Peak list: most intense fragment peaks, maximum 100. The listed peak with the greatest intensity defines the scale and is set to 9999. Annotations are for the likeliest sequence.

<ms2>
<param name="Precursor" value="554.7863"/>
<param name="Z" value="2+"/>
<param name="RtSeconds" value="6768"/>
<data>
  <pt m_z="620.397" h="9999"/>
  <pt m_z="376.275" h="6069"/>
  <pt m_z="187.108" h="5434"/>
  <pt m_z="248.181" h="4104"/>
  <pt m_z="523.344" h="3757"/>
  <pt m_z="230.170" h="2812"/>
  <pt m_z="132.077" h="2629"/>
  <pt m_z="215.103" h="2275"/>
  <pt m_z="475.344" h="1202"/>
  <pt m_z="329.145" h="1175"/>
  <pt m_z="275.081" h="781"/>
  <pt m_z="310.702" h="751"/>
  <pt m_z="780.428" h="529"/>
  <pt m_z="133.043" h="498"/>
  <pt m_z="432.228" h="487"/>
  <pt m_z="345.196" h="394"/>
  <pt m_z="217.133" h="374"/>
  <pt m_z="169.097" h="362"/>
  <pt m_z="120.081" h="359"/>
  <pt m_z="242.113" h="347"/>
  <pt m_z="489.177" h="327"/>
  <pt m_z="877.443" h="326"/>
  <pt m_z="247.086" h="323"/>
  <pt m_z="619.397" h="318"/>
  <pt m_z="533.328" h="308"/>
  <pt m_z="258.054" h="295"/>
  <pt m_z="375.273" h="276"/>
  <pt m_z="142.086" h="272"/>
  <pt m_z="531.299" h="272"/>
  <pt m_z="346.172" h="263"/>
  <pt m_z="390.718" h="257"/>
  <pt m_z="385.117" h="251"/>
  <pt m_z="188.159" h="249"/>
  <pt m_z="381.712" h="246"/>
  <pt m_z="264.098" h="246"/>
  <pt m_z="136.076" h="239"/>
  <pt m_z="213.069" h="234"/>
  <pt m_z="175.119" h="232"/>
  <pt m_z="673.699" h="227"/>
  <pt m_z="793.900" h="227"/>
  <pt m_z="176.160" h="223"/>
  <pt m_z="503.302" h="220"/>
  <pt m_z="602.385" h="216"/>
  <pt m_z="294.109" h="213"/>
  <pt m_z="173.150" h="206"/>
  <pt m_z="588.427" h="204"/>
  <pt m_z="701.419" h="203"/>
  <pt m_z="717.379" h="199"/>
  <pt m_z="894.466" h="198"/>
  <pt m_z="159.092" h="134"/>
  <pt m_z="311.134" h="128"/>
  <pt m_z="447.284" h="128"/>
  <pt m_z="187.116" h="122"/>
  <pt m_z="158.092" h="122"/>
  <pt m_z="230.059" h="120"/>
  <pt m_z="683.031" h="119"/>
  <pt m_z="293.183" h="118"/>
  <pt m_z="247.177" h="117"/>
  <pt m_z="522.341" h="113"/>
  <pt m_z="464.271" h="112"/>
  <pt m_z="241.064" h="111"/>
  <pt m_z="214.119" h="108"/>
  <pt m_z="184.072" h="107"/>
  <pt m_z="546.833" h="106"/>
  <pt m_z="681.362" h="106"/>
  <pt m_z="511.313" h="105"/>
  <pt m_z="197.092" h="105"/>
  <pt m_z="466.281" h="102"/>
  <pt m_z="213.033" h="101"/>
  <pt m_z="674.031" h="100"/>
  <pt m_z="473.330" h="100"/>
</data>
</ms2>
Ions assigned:
ion	m/z
y1 +K[+229.1629]	376.275
y2 +F	523.344
y3 +P	620.397
y4 +C[+57.0215]	780.428
y4^2+	390.718
y5 +N	894.466
b2 +DV	215.103
b3 +N	329.145
b4 +C[+57.0215]	489.177
y3-H2O	602.385
y5-NH3	877.443
b2-H2O	197.092
b3-H2O	311.134
a2	187.108
int VN	214.119
int NC[+57.0215]-CO	247.086
int NC[+57.0215]	275.081
imm F	120.081
imm C(cam)	133.043
cleaved tag	230.170
ID: DVNC[+57.0215]PFK[+229.1629] (confident, 98%)
Molecular formula: C46[13C]4H78N11[15N]O14S
Calculated monoisotopic mass: 1107.5586 Da
Matched intensity: 66%
Backbone bonds with an ion: 5 of 6
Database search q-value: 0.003
Protein match: RNA transcription, translation and transport factor protein (RTRAF, Q9Y224)
Position in protein: 66-72
Protein's organism: Homo sapiens
Precursor neutral mass: 1107.558 Da

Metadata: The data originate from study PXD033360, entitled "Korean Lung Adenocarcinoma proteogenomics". Organism(s): Homo sapiens. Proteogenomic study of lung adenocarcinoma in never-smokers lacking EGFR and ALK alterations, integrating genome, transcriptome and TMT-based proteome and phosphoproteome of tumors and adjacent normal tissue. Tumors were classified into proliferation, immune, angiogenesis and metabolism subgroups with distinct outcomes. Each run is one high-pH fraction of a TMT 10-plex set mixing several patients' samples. Experimental condition: material: lung tissue; clinical group: never-smoker lung adenocarcinoma without EGFR or ALK alteration; extract: tryptic peptides, high-pH reversed-phase fraction, global proteome; fraction: 24. Cleaved with trypsin. MS instrument: Q Exactive | fragmentation: HCD.